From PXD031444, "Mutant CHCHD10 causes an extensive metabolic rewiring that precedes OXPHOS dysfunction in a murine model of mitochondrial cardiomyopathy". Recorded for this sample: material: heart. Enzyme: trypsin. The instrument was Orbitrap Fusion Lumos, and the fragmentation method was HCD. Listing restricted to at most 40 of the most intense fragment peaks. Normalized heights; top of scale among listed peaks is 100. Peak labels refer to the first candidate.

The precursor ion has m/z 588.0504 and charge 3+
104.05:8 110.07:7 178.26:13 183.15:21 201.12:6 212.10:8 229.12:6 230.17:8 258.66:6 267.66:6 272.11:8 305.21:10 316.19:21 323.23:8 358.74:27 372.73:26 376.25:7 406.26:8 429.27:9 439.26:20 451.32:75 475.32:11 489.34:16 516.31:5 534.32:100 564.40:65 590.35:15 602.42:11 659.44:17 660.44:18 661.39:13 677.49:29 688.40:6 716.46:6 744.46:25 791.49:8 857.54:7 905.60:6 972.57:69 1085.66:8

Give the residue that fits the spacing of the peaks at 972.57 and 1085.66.
A residue mass of 113.08, that of leucine or isoleucine (L/I), matches the observed gap of 113.09.

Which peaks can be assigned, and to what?
451.32 → y(1) +K[TMTpro]
564.40 → y(2) +L
677.49 → y(3) +L
905.60 → y(5) +DI
406.26 → b(1) +[TMTpro]-T
534.32 → b(2) +Q
744.46 → b(4) +PI
857.54 → b(5) +L
972.57 → b(6) +D
1085.66 → b(7) +I
516.31 → b(2)-H2O
716.46 → a(4)
201.12 → int(LD-CO)
229.12 → int(LD)
439.26 → int(PILD)
305.21 → intact tag

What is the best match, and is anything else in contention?
[TMTpro]-TQPILDILLK[TMTpro]
ID confidence: firm
Competing matches: none found